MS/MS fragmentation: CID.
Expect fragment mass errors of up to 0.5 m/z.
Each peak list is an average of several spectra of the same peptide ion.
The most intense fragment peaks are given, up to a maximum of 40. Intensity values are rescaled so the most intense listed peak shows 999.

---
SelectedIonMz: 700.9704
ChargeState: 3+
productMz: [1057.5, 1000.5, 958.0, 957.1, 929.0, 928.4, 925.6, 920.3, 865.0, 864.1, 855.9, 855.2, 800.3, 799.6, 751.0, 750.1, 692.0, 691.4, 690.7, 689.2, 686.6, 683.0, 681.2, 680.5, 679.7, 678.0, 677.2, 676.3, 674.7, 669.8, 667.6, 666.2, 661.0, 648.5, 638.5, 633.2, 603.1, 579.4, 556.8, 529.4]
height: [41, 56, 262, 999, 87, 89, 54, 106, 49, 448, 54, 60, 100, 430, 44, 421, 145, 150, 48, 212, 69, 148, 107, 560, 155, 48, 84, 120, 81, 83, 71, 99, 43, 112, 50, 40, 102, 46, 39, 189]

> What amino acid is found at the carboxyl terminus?
Arginine [R].

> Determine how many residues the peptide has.
The peptide has 17 residues.

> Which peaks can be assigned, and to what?
957.1 y15++ | 864.1 y13++ | 799.6 y12++ | 750.1 b7 or y11++ | 529.4 y8++ | 676.3 y10++ | 920.3 y7 | 603.1 b6 | 928.4 y14++ | 1000.5 y16++ | 1057.5 y8

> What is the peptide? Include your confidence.
TSGEEVM[Oxidation]FFHPEDEQFR
Confidence: 99%
Runners-up: n/a

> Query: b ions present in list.
b6.

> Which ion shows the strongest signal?
The ion y15++ gives the peak at m/z 957.1; it corresponds to the last 15 residues (GEEVMFFHPEDEQFR), charge 2+.

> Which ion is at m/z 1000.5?
m/z 1000.5 corresponds to y16++, i.e. the last 16 residues (SGEEVMFFHPEDEQFR), charge 2+.

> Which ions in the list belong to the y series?
y7, y8, y10, y12, y13, y14, y15 and y16.